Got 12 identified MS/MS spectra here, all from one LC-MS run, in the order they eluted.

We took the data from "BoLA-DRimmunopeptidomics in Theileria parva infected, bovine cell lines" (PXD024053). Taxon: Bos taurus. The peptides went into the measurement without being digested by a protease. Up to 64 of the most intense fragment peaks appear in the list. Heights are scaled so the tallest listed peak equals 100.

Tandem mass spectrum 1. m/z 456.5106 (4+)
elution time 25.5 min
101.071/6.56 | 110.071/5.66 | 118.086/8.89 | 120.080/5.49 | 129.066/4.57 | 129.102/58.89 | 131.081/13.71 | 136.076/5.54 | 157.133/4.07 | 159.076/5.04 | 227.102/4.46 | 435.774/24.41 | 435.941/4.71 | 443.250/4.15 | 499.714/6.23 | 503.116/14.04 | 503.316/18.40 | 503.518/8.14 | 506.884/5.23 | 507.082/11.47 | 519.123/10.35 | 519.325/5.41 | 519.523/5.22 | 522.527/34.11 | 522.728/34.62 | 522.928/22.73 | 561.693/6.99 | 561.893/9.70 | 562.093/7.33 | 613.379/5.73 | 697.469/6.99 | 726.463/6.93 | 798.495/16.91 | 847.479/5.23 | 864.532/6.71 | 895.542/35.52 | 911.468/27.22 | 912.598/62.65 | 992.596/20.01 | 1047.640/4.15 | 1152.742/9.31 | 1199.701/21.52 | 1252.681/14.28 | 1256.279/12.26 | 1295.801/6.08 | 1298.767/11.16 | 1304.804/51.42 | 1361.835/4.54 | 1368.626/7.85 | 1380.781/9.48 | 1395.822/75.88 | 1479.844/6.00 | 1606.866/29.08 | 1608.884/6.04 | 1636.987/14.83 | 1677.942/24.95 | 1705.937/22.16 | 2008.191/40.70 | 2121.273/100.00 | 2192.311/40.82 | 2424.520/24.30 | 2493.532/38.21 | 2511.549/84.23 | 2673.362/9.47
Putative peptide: RKAKKDAPPMEKPEVV
ID confidence: strong, 90%
Elemental formula: C80H139N23O23S
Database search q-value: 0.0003
Source protein: Small ribosomal subunit protein uS19 (RPS15, Q56K10)
Labelled peaks: y1 (118.086), y4 (443.250), b7 (798.495), b8 (895.542), b9 (992.596), b11 (1252.681), b12 (1380.781), b14 (1606.866), a15 (1677.942), b15 (1705.937)

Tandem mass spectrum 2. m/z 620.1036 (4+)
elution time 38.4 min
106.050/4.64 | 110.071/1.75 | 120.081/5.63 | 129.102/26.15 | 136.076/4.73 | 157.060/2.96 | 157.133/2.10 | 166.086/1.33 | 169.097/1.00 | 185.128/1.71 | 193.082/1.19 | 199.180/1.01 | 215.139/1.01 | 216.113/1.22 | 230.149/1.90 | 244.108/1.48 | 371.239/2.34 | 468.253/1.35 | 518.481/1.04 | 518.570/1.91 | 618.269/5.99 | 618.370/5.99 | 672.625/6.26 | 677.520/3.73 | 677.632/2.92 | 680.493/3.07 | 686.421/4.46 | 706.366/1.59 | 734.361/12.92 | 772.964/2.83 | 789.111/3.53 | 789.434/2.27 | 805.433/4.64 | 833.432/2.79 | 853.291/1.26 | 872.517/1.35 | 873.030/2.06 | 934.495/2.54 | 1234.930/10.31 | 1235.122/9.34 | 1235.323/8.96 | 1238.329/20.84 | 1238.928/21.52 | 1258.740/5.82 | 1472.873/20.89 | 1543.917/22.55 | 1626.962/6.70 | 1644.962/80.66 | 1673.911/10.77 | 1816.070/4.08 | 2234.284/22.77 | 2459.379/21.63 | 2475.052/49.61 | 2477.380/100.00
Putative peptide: GWKYQAVTATLEEKRKEKAKI
ID confidence: strong, 90%
Elemental formula: C112H185N31O32
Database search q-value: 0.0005
Labelled peaks: imm. Y (136.076), a2 (216.113), b2 (244.108), y11++ (686.421), a6 (706.366), b6 (734.361), a7 (805.433), b7 (833.432), y15++ (872.517), y10 (1258.740), y12 (1472.873), y13 (1543.917), y14-H2O (1626.962), y14 (1644.962), y19 (2234.284), prec (2477.380)

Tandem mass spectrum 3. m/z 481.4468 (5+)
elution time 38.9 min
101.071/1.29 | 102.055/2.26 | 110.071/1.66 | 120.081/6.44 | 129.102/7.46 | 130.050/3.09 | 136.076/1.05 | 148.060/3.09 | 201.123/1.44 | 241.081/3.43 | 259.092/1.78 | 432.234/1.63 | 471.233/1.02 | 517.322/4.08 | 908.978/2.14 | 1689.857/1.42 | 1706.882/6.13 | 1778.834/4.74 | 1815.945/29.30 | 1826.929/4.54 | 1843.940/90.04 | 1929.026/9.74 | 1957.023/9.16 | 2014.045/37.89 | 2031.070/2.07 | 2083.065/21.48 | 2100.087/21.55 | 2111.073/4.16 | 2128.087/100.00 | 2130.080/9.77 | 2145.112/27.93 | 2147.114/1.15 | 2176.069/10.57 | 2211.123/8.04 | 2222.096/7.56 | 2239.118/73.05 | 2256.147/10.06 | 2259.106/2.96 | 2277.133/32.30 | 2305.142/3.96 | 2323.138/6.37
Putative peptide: FQRLPSYRSWRTQHIGNQE
ID confidence: strong, 90%
Elemental formula: C106H159N35O30
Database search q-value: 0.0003
Source protein: Receptor-type tyrosine-protein phosphatase C (PTPRC, A0AAA9S9Q3)
Labelled peaks: imm. Q (101.071), imm. E (102.055), imm. H (110.071), imm. F (120.081), y1-H2O (130.050), imm. Y (136.076), y1 (148.060), y2-NH3 (259.092), b3 (432.234), b13-NH3 (1689.857), b13 (1706.882), a14 (1815.945), b14-NH3 (1826.929), b14 (1843.940), a15 (1929.026), b15 (1957.023), b16 (2014.045), a17 (2100.087), b17-NH3 (2111.073), b17 (2128.087), b18-NH3 (2239.118), b18 (2256.147)

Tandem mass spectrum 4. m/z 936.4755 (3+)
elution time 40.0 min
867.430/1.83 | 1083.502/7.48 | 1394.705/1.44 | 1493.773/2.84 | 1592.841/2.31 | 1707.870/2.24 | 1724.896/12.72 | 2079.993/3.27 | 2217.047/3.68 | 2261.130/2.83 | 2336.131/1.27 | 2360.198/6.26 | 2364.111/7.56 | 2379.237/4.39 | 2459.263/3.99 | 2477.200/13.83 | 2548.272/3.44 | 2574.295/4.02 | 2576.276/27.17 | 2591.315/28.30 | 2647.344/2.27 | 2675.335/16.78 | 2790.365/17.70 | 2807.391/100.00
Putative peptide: TDPDAPSRKDPKYREWHHFLVVN
ID confidence: strong, 90%
Elemental formula: C127H187N37O36
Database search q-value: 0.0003
Source protein: Phosphatidylethanolamine-binding protein 1 (PEBP1, P13696)
Labelled peaks: b10 (1083.502), y13-NH3 (1707.870), y13 (1724.896), b17 (2079.993), b18 (2217.047), a19 (2336.131), b19 (2364.111), y19 (2379.237), b20 (2477.200), a21 (2548.272), y21-NH3 (2574.295), b21 (2576.276), y21 (2591.315), a22 (2647.344), b22 (2675.335), prec (2807.391)

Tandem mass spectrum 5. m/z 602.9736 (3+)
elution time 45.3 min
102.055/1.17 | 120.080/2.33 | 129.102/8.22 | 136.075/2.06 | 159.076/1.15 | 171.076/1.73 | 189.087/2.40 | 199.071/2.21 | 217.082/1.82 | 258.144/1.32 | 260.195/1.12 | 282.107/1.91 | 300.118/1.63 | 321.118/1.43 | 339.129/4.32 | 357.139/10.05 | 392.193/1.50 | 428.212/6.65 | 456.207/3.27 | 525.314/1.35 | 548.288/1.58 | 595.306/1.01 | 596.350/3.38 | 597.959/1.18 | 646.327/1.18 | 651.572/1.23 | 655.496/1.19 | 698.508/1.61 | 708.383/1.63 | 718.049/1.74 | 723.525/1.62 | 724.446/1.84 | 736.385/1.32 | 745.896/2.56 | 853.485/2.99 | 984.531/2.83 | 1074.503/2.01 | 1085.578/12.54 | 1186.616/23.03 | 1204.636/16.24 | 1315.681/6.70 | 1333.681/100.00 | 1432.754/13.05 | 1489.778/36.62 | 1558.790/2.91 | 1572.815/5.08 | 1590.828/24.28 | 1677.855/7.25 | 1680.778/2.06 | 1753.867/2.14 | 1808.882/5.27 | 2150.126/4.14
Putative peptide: ESTGVFTTMEKAGAHLK
ID confidence: very strong, 99%
Elemental formula: C78H127N21O26S
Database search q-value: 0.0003
Labelled peaks: a1 (102.055), imm. F (120.080), y1-H2O (129.102), int(TG) (159.076), a2 (189.087), b2-H2O (199.071), b2 (217.082), int(EK) (258.144), y2 (260.195), b3-H2O (300.118), b4-H2O (357.139), b5-H2O (456.207), y5 (525.314), y6 (596.350), y7 (724.446), y14-H2O++ (736.385), y8 (853.485), y9 (984.531), y10 (1085.578), y11 (1186.616), y12-H2O (1315.681), y12 (1333.681), y13 (1432.754), y14 (1489.778), y15-H2O (1572.815), y15 (1590.828), y16 (1677.855)

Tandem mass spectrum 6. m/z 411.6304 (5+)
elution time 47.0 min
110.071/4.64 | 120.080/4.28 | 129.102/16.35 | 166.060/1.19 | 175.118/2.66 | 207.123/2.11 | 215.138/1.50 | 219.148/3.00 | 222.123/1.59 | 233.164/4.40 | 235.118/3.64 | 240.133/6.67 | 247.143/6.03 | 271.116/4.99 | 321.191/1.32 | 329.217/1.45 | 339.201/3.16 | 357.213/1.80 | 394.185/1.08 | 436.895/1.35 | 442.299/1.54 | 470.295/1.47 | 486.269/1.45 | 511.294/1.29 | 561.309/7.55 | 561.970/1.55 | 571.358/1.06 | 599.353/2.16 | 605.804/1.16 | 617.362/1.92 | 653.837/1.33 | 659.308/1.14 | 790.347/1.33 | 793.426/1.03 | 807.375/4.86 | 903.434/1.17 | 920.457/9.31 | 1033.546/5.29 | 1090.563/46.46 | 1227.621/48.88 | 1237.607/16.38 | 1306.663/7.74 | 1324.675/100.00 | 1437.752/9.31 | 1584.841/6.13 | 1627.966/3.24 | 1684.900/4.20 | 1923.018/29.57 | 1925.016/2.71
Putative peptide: LEKVFIPHGLIMDRTER
ID confidence: very strong, 99%
Elemental formula: C92H152N26O25S
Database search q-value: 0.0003
Labelled peaks: imm. H (110.071), imm. F (120.080), y1 (175.118), int(PH-CO) (207.123), a2 (215.138), int(VF-CO) (219.148), int(PH) (235.118), int(VF) (247.143), b6-NH3++ (357.213), a4 (442.299), b4 (470.295), b9++ (511.294), y4 (561.309), y14+++ (561.970), b5-H2O (599.353), y10-NH3++ (605.804), b5 (617.362), y11-H2O++ (653.837), y5-NH3 (659.308), y6-NH3 (790.347), y6 (807.375), y7-NH3 (903.434), y7 (920.457), y8 (1033.546), y9 (1090.563), y10 (1227.621), y11-H2O (1306.663), y11 (1324.675), y12 (1437.752), y16-H2O (1923.018)

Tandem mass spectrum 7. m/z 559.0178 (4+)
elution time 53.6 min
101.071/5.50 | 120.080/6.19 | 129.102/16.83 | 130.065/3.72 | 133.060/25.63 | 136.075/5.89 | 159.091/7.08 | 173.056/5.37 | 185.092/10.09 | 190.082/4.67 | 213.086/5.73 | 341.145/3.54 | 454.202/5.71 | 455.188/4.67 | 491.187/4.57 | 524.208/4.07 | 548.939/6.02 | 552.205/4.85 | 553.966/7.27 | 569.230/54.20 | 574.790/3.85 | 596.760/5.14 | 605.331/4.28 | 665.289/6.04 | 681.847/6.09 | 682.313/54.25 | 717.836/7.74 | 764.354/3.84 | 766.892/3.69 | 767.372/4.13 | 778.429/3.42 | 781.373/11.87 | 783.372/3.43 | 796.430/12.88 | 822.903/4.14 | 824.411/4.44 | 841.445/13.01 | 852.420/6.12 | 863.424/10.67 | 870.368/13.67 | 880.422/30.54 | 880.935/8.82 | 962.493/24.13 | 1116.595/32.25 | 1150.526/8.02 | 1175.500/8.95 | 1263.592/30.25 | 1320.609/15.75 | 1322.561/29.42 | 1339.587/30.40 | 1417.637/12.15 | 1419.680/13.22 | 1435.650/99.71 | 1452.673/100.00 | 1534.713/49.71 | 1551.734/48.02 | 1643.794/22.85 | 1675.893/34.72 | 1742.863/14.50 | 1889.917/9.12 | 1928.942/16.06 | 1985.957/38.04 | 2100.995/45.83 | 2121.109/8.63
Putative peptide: DPQNNLVIFHRGDHVWDGN
ID confidence: very strong, 99%
Elemental formula: C98H141N31O30
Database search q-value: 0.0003
Source protein: Peptidyl-glycine alpha-amidating monooxygenase (PAM, P10731)
Labelled peaks: imm. Q (101.071), imm. F (120.080), y1 (133.060), imm. W (159.091), y2-NH3 (173.056), a2 (185.092), y2 (190.082), b2 (213.086), b3 (341.145), int(PQNN) (454.202), b4 (455.188), y4 (491.187), b5-NH3 (552.205), b5 (569.230), y10++ (596.760), b6-NH3 (665.289), b6 (682.313), y12-H2O++ (717.836), b7-NH3 (764.354), y13-H2O++ (767.372), b7 (781.373), b15-NH3++ (863.424), y15-H2O++ (880.935), y10-NH3 (1175.500), y11-NH3 (1322.561), y11 (1339.587), y12-NH3 (1435.650), y12 (1452.673), y13-NH3 (1534.713), y13 (1551.734), b14 (1643.794), b15 (1742.863), b16 (1928.942), b18 (2100.995)

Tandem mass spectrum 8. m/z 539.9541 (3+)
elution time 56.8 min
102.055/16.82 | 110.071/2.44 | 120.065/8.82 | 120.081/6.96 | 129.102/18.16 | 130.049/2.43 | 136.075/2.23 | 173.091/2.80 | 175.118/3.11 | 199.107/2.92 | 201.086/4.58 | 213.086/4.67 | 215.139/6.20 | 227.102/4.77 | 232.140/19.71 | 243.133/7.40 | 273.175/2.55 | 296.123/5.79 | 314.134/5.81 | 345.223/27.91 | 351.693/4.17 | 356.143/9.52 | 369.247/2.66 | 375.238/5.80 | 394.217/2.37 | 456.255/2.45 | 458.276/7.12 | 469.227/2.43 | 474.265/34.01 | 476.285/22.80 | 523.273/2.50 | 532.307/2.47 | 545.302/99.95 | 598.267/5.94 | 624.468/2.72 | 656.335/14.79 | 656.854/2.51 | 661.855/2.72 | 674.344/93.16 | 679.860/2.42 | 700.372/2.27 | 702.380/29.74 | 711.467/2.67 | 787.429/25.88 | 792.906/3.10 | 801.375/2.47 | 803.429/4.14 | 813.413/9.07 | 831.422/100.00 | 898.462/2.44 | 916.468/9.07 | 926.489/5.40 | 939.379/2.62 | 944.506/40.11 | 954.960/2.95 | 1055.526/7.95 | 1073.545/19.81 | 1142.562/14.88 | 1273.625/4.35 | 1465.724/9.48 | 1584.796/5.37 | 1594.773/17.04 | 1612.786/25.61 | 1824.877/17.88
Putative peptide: KVFTPEELEAEIGR
ID confidence: very strong, 99%
Elemental formula: C72H116N18O24
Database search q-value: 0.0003
Source protein: Heat shock 70 kDa protein 13 (HSPA13, Q2TBX4)
Labelled peaks: imm. E (102.055), imm. F (120.081), int(EA-CO) (173.091), y1 (175.118), int(TP) (199.107), int(EA) (201.086), int(EL-CO) (215.139), int(PE) (227.102), y2 (232.140), int(EL) (243.133), y3 (345.223), b6++ (351.693), int(PEE) (356.143), b3 (375.238), y7++ (394.217), y4-H2O (456.255), b4-H2O (458.276), int(PEEL) (469.227), y4 (474.265), b4 (476.285), y5 (545.302), int(PEELE) (598.267), y6-H2O (656.335), y6 (674.344), b6 (702.380), y7 (787.429), a7 (803.429), b7-H2O (813.413), b7 (831.422), y8-H2O (898.462), y8 (916.468), b8-H2O (926.489), b8 (944.506), b9 (1073.545), y10 (1142.562), b11 (1273.625)

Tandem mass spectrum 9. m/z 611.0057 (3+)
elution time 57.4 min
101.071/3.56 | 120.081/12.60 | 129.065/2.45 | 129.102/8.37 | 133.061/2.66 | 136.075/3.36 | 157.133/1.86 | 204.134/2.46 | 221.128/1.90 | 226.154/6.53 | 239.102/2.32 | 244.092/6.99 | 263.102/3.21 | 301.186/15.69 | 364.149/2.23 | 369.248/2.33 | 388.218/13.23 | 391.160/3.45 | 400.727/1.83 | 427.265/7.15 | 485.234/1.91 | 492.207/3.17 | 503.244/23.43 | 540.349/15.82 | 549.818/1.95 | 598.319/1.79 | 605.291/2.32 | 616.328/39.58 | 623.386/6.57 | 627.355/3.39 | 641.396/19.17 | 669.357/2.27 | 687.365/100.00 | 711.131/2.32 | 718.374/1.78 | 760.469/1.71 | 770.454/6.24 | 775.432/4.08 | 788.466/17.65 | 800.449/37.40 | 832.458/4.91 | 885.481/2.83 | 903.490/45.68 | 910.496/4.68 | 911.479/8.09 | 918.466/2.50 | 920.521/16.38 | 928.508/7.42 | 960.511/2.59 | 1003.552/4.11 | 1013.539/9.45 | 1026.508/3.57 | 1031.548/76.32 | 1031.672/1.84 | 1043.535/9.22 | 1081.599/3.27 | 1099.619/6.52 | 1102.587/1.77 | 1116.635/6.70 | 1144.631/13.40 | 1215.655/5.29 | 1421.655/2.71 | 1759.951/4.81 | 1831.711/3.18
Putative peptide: AGGKILTFDQLALDSPKG
ID confidence: very strong, 99%
Elemental formula: C82H135N21O26
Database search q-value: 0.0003
Source protein: Large ribosomal subunit protein eL18 (RPL18, Q5E973)
Labelled peaks: a2 (101.071), imm. F (120.081), b2 (129.065), y2 (204.134), int(PK) (226.154), int(DQ) (244.092), int(FD) (263.102), y3 (301.186), int(TFD) (364.149), y4 (388.218), int(FDQ) (391.160), y8++ (400.727), b5 (427.265), y5-H2O (485.234), int(TFDQ) (492.207), y5 (503.244), b6 (540.349), y6-H2O (598.319), y6 (616.328), b7-H2O (623.386), b7 (641.396), y7-H2O (669.357), y7 (687.365), a8 (760.469), b8-H2O (770.454), b8 (788.466), y8 (800.449), b9-H2O (885.481), b9 (903.490), y9-H2O (910.496), y9-NH3 (911.479), y9 (928.508), a10 (1003.552), b10-H2O (1013.539), y10-NH3 (1026.508), b10 (1031.548), y10 (1043.535), a11 (1116.635), b11 (1144.631), y17 (1759.951)

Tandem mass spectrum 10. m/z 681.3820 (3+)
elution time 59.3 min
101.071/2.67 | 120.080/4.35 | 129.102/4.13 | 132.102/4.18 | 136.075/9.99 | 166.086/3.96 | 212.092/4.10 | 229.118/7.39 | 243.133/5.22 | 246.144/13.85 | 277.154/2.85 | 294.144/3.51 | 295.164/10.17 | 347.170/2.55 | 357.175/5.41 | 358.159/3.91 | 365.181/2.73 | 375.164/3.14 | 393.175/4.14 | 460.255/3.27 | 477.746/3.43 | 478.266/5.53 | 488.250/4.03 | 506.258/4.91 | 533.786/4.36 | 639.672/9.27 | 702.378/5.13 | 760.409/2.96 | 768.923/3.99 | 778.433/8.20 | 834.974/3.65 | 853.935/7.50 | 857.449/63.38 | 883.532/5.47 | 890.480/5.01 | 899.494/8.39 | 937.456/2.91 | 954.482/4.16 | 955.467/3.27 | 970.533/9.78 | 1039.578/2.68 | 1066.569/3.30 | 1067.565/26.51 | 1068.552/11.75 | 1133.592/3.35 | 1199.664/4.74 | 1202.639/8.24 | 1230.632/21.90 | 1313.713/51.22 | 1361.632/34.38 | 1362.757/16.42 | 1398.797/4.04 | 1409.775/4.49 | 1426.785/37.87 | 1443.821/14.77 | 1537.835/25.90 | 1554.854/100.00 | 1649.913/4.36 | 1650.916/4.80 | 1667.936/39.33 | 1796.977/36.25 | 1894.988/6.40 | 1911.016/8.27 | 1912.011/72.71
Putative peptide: GRLDKLTVTSQNLQLENL
ID confidence: strong, 90%
Elemental formula: C87H152N26O30
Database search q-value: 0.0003
Labelled peaks: imm. Q (101.071), y1 (132.102), y2-NH3 (229.118), int(LE) (243.133), y2 (246.144), b5-NH3++ (277.154), y3-H2O (357.175), y3-NH3 (358.159), b14-H2O++ (768.923), b8 (883.532), b16-NH3++ (890.480), y8-NH3 (954.482), b11 (1199.664), b12 (1313.713), a13 (1398.797), b13-NH3 (1409.775), b13 (1426.785), b14-NH3 (1537.835), b14 (1554.854), b15-H2O (1649.913), b15-NH3 (1650.916), b15 (1667.936), b16 (1796.977), b17 (1911.016)

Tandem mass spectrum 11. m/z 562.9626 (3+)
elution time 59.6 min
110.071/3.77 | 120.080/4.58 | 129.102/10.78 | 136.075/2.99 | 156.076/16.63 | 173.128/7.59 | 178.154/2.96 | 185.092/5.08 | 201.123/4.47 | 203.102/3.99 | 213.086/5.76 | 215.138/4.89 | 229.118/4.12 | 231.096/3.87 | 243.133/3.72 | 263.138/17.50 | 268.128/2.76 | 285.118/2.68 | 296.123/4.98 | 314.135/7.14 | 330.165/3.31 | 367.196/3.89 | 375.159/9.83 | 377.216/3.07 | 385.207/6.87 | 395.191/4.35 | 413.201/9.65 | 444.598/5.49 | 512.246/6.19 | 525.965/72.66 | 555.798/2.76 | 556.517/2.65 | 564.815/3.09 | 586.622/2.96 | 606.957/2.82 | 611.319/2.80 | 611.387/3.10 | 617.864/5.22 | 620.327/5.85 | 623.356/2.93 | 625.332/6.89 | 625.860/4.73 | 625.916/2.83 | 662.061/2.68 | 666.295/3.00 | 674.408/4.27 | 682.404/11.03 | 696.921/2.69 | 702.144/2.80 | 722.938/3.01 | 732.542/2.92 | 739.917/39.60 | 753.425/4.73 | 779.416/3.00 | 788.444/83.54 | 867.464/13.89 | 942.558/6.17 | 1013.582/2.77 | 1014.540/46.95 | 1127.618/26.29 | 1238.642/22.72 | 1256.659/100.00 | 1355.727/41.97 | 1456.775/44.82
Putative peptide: ETTVEIFNKLNLEH
ID confidence: very strong, 99%
Elemental formula: C75H119N19O25
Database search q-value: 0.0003
Source protein: Vacuolar protein sorting-associated protein 35 (VPS35, Q2HJG5)
Labelled peaks: imm. H (110.071), imm. F (120.080), y1 (156.076), int(TV-CO) (173.128), int(TV) (201.123), a2 (203.102), b2-H2O (213.086), int(EI-CO) (215.138), int(VE) (229.118), b2 (231.096), int(EI) (243.133), y2 (285.118), b3-H2O (314.135), int(TVE) (330.165), y6++ (377.216), b4-H2O (413.201), y4 (512.246), y9-NH3++ (555.798), y10-NH3++ (620.327), y5 (625.332), y6 (753.425), y13++ (779.416), y7 (867.464), y8 (1014.540), y9 (1127.618), y10-H2O (1238.642), y10 (1256.659), y11 (1355.727), y12 (1456.775)

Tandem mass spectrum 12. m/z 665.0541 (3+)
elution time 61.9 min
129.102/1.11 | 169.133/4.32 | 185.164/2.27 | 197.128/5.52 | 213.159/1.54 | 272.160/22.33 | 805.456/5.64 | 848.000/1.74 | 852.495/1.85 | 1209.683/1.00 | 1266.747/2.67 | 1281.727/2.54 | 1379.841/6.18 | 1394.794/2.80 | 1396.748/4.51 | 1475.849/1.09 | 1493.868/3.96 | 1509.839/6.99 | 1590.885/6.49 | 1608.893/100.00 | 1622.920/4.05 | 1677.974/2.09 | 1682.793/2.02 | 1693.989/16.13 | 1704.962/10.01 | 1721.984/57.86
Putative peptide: VIDGKGVLRQVTINDLPVG
ID confidence: strong, 90%
Elemental formula: C88H153N25O27
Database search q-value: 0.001
Source protein: Peroxiredoxin-2 (PRDX2, Q9BGI3)
Labelled peaks: int(PV-CO) (169.133), a2 (185.164), int(PV) (197.128), b2 (213.159), y3 (272.160), b16-H2O++ (852.495), b12 (1266.747), b13 (1379.841), b14-H2O (1475.849), b14 (1493.868), b15-H2O (1590.885), b15 (1608.893), a16 (1693.989), b16-NH3 (1704.962), b16 (1721.984)